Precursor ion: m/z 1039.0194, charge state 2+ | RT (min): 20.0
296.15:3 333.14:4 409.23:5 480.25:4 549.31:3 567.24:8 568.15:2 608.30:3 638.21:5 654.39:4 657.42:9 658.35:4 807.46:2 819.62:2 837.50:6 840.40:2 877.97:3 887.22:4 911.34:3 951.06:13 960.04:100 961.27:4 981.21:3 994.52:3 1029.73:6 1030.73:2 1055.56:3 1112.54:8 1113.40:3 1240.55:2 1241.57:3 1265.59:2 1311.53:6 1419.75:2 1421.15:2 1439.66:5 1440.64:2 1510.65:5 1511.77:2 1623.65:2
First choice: SAPPTLAQAQGSQGESPHSVK (confident)
Mods: none
Calculated monoisotopic mass: 2076.0236 Da
Error: +0.3 ppm
Bond coverage: 11 of 20
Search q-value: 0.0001
Source protein: BTB/POZ domain-containing protein 8 (Btbd8, D3YUB6)
Species: Mus musculus
Observed mass: 2076.024 Da
Residues whose order the peaks leave open: S1-A2, P4-T5, L6-A7, S12-Q13, G14-E15, S16-H18, S19-K21
Peak labels:
296.15 3 ?
333.14 4 y3
409.23 5 ?
480.25 4 ?
549.31 3 ?
567.24 8 y5 or b6
568.15 2 ?
608.30 3 ?
638.21 5 b7
654.39 4 y6
657.42 9 ?
658.35 4 ?
807.46 2 ?
819.62 2 ?
837.50 6 b9
840.40 2 y8
877.97 3 ?
887.22 4 ?
911.34 3 y18²⁺
951.06 13 y19-H2O²⁺
960.04 100 y19²⁺
961.27 4 ?
981.21 3 ?
994.52 3 a11
1029.73 6 ?
1030.73 2 ?
1055.56 3 y10
1112.54 8 y11
1113.40 3 y11 isotope
1240.55 2 y12
1241.57 3 ?
1265.59 2 ?
1311.53 6 y13
1419.75 2 ?
1421.15 2 ?
1439.66 5 y14
1440.64 2 y14 isotope
1510.65 5 ?
1511.77 2 ?
1623.65 2 y16

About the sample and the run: Sampled organism(s): Mus musculus. The sample: strain: Swiss; material: brain synaptic membrane fraction; time: postnatal day 15; extract: co-immunoprecipitation, on-bead tryptic digest. Digestion: trypsin. Which instrument and fragmentation? Orbitrap Fusion and HCD. MS2 resolution: low (0.5 m/z tolerance).